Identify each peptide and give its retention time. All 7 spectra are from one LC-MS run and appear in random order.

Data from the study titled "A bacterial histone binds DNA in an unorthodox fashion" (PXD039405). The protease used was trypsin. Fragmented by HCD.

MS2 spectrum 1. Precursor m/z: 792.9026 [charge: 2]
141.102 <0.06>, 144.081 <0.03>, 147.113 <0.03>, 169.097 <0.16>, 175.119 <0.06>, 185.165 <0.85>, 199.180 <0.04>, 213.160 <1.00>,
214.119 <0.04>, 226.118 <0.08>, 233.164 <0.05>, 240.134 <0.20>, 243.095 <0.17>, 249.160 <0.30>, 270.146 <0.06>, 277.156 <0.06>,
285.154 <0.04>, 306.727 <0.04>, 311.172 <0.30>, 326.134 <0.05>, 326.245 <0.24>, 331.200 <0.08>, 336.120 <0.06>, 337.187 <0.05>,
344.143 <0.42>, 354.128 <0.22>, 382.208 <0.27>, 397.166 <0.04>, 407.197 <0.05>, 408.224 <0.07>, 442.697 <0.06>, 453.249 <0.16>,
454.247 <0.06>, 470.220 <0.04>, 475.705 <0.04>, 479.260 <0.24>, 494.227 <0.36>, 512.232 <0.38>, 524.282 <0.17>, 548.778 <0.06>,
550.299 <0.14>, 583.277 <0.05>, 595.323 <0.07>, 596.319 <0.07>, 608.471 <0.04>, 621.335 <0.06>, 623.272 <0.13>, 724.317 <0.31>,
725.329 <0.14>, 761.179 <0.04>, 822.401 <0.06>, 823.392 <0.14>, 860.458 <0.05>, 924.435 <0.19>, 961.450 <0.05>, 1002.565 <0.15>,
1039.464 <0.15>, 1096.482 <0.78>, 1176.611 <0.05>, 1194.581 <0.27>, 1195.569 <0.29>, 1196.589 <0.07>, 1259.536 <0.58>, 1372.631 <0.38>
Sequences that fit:
1. VILYGDTVTESMEK, 0.90
Explained peaks: 147.113: y1, 185.165: a2, 213.160: b2, 249.160: internal LY-CO, 277.156: internal LY, 326.245: b3, 336.120: internal YGD, 407.197: y3, 494.227: y4, 623.272: y5, 724.317: y6, 823.392: y7, 924.435: y8, 1039.464: y9, 1096.482: y10, 1259.536: y11, 1372.631: y12
Recorded at 99.0 min

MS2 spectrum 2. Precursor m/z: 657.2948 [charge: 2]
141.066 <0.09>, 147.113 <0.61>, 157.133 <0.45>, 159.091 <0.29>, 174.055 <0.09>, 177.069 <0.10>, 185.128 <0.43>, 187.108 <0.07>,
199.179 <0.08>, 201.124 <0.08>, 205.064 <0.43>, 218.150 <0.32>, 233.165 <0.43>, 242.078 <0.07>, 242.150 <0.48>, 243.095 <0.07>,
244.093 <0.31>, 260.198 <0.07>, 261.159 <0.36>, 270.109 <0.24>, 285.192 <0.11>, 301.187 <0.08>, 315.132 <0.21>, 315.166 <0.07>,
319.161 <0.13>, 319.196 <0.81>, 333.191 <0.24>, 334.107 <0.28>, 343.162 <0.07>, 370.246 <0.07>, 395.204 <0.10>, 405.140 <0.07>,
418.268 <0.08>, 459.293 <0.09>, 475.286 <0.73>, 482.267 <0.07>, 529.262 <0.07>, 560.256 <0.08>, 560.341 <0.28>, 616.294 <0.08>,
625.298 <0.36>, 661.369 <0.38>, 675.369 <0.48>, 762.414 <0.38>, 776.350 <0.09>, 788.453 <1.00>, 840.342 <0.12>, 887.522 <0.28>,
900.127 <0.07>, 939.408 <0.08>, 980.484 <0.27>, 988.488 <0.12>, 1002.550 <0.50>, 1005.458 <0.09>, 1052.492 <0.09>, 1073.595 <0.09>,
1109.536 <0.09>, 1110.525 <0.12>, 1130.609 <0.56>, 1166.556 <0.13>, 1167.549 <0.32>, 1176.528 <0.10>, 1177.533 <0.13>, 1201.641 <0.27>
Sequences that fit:
1. M(ox)GEW(diox)TWGVTAK, 0.90
Explained peaks: 141.066: b2-CH4SO, 147.113: y1, 159.091: imm(W), 177.069: a2, 201.124: y2-NH3, 205.064: b2, 218.150: y2, 270.109: b3-CH4SO, 301.187: y3-H2O, 319.196: y3, 334.107: b3, 405.140: internal GEW(diox), 418.268: y4, 475.286: y5, 625.298: precursor-CH4SO++, 661.369: y6, 762.414: y7, 980.484: y8, 1109.536: y9, 1166.556: y10
Recorded at 92.2 min

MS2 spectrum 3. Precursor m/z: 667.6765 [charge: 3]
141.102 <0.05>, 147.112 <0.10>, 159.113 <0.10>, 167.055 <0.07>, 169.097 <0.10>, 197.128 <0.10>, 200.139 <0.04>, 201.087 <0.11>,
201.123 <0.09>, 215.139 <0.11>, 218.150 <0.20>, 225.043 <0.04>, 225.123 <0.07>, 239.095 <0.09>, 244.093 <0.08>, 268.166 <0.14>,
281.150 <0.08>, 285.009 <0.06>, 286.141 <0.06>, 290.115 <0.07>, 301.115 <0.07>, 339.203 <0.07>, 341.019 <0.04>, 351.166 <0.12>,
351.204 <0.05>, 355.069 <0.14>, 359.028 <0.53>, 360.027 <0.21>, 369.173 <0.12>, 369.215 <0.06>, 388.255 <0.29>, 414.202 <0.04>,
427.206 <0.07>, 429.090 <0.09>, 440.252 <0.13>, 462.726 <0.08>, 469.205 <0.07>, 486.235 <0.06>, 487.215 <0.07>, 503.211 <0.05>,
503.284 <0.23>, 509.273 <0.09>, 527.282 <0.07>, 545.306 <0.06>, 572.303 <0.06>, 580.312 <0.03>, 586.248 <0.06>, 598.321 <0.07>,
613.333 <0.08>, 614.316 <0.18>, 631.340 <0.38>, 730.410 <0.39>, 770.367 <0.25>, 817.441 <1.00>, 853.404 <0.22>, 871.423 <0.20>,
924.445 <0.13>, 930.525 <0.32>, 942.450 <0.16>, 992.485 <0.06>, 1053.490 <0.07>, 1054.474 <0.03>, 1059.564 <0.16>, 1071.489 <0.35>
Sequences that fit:
1. APVATSAGDTAEISVQDGIAK, 0.99
Explained peaks: 141.102: a2, 147.112: y1, 169.097: b2, 197.128: internal PV, 200.139: y2-H2O, 201.087: internal AE, 201.123: y2-NH3, 218.150: y2, 244.093: internal QD, 268.166: b3, 286.141: internal DGI, 301.115: internal QDG, 339.203: b4, 369.215: internal PVAT, 388.255: y4, 440.252: b5, 503.284: y5, 509.273: b6-H2O, 527.282: b6, 580.312: b7-H2O, 598.321: b7, 613.333: y6-H2O, 614.316: y6-NH3, 631.340: y6, 730.410: y7, 770.367: b9, 817.441: y8, 853.404: b10-H2O, 871.423: b10, 924.445: b11-H2O, 930.525: y9, 942.450: b11, 1053.490: b12-H2O, 1059.564: y10, 1071.489: b12
Recorded at 89.5 min

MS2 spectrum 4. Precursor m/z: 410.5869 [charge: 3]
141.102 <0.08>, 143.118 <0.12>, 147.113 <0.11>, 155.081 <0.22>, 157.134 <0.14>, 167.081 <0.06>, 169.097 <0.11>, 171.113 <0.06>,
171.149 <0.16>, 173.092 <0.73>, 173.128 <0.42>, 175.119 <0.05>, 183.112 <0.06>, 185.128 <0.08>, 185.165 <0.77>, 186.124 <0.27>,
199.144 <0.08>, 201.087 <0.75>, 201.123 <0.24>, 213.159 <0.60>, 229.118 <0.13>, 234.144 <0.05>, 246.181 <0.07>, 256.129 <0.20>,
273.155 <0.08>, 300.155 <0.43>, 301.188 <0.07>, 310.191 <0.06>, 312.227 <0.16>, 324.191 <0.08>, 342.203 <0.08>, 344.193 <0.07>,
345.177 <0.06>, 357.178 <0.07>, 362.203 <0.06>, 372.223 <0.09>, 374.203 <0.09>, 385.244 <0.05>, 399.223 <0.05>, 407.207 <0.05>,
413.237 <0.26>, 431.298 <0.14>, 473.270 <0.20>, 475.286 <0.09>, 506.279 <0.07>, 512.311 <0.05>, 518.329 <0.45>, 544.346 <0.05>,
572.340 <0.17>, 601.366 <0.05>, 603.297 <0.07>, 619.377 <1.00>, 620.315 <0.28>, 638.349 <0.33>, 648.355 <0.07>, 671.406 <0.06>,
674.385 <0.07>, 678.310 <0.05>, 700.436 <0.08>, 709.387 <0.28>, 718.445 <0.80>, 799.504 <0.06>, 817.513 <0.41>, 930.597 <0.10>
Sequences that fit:
1. AEVLVVTSK(cam)VK, 0.90
Explained peaks: 147.113: y1, 171.149: internal VV-CO, 173.092: a2, 173.128: internal VT-CO, 183.112: internal VT-H2O, 185.165: internal VL-CO, 199.144: internal VV, 201.087: b2, 201.123: internal VT, 213.159: internal VL, 229.118: internal EV, 246.181: y2, 273.155: internal SK(cam), 300.155: b3, 301.188: y5-H2O++, 310.191: y5++, 312.227: internal VLV, 324.191: internal EVL-H2O, 342.203: internal EVL, 372.223: internal SK(cam)V, 374.203: internal TSK(cam), 385.244: a4, 413.237: b4, 431.298: y3, 473.270: internal VTSK(cam), 512.311: b5, 518.329: y4, 601.366: y5-H2O, 619.377: y5, 700.436: y6-H2O, 718.445: y6, 799.504: y7-H2O, 817.513: y7, 930.597: y8
Recorded at 56.7 min

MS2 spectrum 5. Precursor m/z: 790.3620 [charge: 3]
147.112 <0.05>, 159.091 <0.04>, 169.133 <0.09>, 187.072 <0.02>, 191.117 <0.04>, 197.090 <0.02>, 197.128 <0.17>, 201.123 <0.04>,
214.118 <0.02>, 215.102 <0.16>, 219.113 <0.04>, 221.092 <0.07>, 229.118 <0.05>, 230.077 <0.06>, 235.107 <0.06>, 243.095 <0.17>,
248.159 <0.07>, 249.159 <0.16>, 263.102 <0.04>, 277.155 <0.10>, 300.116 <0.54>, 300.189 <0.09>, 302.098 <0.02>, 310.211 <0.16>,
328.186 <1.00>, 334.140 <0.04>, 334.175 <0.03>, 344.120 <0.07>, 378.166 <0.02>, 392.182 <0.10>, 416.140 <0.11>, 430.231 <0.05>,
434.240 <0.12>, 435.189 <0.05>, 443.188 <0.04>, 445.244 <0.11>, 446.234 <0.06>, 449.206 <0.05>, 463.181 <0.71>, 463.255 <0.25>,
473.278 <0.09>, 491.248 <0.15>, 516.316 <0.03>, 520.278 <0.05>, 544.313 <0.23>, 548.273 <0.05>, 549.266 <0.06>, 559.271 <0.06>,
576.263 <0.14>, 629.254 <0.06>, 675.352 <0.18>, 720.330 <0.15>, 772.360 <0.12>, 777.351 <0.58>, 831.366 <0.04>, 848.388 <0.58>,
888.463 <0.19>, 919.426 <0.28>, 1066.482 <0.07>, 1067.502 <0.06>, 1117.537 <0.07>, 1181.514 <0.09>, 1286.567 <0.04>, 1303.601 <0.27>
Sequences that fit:
1. PVLYAMNVNDADFAAGGNDWTK, 0.90
Explained peaks: 147.112: y1, 159.091: imm(W), 169.133: a2, 187.072: internal DA, 191.117: internal FA-CO, 197.128: b2, 214.118: internal NV, 219.113: internal FA, 230.077: internal ND, 235.107: internal YA, 248.159: y2, 249.159: internal LY-CO, 263.102: internal DF, 277.155: internal LY, 302.098: internal DAD, 310.211: b3, 334.140: internal ADF, 344.120: internal GGND, 416.140: internal NDAD, 434.240: y3, 443.188: internal NVND, 473.278: b4, 516.316: a5, 544.313: b5, 549.266: y4, 675.352: b6, 720.330: y6, 777.351: y7, 831.366: y8-NH3, 848.388: y8, 888.463: b8, 919.426: y9, 1117.537: b10, 1181.514: y11, 1286.567: b12-NH3, 1303.601: b12
Recorded at 126.0 min

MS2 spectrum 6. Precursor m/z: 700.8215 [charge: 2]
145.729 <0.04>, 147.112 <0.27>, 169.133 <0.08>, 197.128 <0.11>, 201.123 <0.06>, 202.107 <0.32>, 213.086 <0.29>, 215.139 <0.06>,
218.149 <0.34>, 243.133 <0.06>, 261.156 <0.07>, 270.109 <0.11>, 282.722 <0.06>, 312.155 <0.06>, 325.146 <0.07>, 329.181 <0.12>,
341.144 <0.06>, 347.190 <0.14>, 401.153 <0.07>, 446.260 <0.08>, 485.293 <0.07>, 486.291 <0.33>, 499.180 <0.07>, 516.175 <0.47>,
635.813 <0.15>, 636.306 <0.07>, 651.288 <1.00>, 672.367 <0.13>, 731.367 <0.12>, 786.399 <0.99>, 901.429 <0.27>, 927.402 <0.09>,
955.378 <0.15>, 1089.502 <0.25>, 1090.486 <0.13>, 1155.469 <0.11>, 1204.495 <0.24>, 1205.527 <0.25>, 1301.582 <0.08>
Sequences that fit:
1. VPN(deam)GMDPDQVEAK, 0.99
Explained peaks: 147.112: y1, 169.133: a2, 197.128: b2, 201.123: y2-NH3, 213.086: internal PN(deam), 218.149: y2, 270.109: internal PN(deam)G, 312.155: b3, 329.181: y3-H2O, 341.144: internal PDQ, 347.190: y3, 446.260: y4, 516.175: internal PN(deam)GMD, 651.288: y12++, 786.399: y7, 901.429: y8, 955.378: b9, 1301.582: y12
Recorded at 70.2 min

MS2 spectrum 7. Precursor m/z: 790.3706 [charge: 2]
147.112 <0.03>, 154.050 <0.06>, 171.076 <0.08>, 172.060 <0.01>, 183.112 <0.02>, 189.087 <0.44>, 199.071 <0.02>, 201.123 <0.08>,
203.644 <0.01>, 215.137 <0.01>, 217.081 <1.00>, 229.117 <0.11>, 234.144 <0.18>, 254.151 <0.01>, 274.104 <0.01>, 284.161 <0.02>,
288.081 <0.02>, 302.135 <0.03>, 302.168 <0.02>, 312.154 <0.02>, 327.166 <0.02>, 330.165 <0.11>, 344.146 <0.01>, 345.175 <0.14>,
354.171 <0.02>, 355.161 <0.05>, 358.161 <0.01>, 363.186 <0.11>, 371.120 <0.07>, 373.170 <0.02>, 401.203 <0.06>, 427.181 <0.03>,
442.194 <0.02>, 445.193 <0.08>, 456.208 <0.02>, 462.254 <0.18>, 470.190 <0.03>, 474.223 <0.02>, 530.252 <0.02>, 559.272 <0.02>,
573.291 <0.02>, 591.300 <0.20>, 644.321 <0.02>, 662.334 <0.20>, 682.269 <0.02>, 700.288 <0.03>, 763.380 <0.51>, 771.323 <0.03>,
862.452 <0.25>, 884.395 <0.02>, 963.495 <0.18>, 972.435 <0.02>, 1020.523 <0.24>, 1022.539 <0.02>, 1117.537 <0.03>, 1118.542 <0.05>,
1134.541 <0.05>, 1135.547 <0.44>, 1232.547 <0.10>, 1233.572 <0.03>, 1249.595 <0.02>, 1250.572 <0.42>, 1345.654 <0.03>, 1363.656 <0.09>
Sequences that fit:
1. SELDN(deam)GTVTAEVESK, 0.99
Explained peaks: 147.112: y1, 183.112: internal TV-H2O, 189.087: a2, 199.071: b2-H2O, 201.123: internal TV, 217.081: b2, 229.117: internal LD, 234.144: y2, 274.104: internal N(deam)GT, 288.081: internal DN(deam)G, 302.135: internal TAE, 302.168: a3, 312.154: b3-H2O, 330.165: b3, 344.146: internal LDN(deam), 345.175: y3-H2O, 358.161: internal ELD, 363.186: y3, 373.170: internal N(deam)GTV, 401.203: internal VTAE, 427.181: b4-H2O, 445.193: b4, 462.254: y4, 559.272: y11-H2O++, 573.291: y5-H2O, 591.300: y5, 644.321: y6-H2O, 662.334: y6, 763.380: y7, 862.452: y8, 963.495: y9, 1020.523: y10, 1117.537: y11-H2O, 1135.547: y11, 1250.572: y12, 1345.654: y13-H2O, 1363.656: y13
Recorded at 78.3 min